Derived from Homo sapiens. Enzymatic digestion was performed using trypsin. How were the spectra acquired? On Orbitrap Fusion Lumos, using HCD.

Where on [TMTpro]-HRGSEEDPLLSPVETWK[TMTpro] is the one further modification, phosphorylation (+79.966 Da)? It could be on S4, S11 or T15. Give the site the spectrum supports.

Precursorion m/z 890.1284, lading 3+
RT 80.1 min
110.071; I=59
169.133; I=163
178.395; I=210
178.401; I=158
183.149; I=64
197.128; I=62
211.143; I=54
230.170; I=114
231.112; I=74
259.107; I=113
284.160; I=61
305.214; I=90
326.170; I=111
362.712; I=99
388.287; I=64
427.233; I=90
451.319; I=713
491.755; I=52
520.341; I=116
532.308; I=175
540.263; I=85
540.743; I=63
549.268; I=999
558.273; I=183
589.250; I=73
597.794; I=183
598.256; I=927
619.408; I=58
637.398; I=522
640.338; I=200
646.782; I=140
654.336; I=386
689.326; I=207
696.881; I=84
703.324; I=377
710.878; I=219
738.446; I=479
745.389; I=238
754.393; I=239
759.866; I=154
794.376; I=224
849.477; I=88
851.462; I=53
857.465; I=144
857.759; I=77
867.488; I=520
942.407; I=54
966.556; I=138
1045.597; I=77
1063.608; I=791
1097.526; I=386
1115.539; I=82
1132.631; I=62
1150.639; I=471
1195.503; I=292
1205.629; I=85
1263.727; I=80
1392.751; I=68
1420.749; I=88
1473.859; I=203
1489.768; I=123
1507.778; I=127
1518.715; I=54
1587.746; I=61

S4 is the modified position, so the peptide reads [TMTpro]-HRGS[Phospho]EEDPLLSPVETWK[TMTpro]. A modification at S4 accounts for b7++ at 598.256, b9++ at 703.324 and y7 at 1150.639, whereas one at S11 does not. The evidence from b7++ at 598.256, y4 at 867.488 and y6 at 1063.608 fits S4 and not T15.

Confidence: confident, 99%
Ions assigned: 110.071: imm(H), 169.133: int(PV-CO), 183.149: int(PL-CO), 197.128: int(PV), 211.143: int(PL), 284.160: int(SPV), 305.214: cleaved tag, 326.170: int(DPL), 362.712: b4-H3PO4++, 427.233: b5-H3PO4++, 451.319: y1, 491.755: b6-H3PO4++, 532.308: y6++, 540.743: b6++, 549.268: b7-H3PO4++, 589.250: b7-H2O++, 597.794: b8-H3PO4++, 598.256: b7++, 637.398: y2, 646.782: b8++, 654.336: b9-H3PO4++, 703.324: b9++, 710.878: b10-H3PO4++, 738.446: y3, 754.393: b11-H3PO4++, 759.866: b10++, 794.376: b11-H2O++, 849.477: y4-H2O, 857.465: precursor-H3PO4+++, 867.488: y4, 966.556: y5, 1045.597: y6-H2O, 1063.608: y6, 1097.526: b7-H3PO4, 1132.631: y7-H2O, 1150.639: y7, 1195.503: b7, 1263.727: y8, 1420.749: b10-H3PO4, 1473.859: y10, 1507.778: b11-H3PO4, 1518.715: b10, 1587.746: b11-H2O